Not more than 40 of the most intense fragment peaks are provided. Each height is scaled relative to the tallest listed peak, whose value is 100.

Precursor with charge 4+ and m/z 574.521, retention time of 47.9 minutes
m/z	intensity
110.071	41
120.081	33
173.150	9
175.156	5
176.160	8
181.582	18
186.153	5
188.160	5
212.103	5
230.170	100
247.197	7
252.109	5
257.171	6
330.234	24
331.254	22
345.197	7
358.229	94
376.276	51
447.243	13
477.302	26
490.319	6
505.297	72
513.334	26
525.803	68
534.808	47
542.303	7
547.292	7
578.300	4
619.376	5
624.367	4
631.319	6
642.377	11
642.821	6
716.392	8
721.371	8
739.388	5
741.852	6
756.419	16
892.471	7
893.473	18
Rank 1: (+229.16)-QFPNS(+79.97)EENFHNEHK(+229.16) [0.99]
PTMs: a TMT 6/10/11-plex tag on the N-terminus, phosphorylation on S5 and a TMT 6/10/11-plex tag on K14
Formula: C92[13C]8H146N25[15N]2O33P
Share of listed intensity explained: 68%
Bonds covered: 8 of 13
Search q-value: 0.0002
Protein match: Serine/threonine protein kinase, putative (PF3D7_1356800, Q8IDD4)
Protein positions: 682-695
Neutral mass: 2294.055 Da
Matched peaks:
376.276: y1
513.334: y2
257.171: y2(2+)
642.377: y3
756.419: y4
893.473: y5
447.243: y5(2+)
358.229: b1
505.297: b2
716.392: b4
624.367: y3-H2O
739.388: y4-NH3
330.234: a1
477.302: a2
212.103: internal-PN
252.109: internal-HN
110.071: H immonium
120.081: F immonium
230.170: tag ion

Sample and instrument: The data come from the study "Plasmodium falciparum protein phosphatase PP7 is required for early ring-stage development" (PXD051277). The origin of the sample is Plasmodium falciparum 3D7. Experimental condition: strain: 3D7 DiCre PP7-HA:loxP; material: schizonts (saponin-lysed parasite pellet); medium: RPMI 1640 with Albumax II in human erythrocytes; extract: SMOAC phosphopeptide enrichment, basic reversed-phase fractionation; tmt channels: vehicle (DMSO) vs rapamycin-induced PP7 disruption, 5 each; fraction: fraction 4. Digest: trypsin. The instrument was Orbitrap Eclipse, and the fragmentation method was HCD.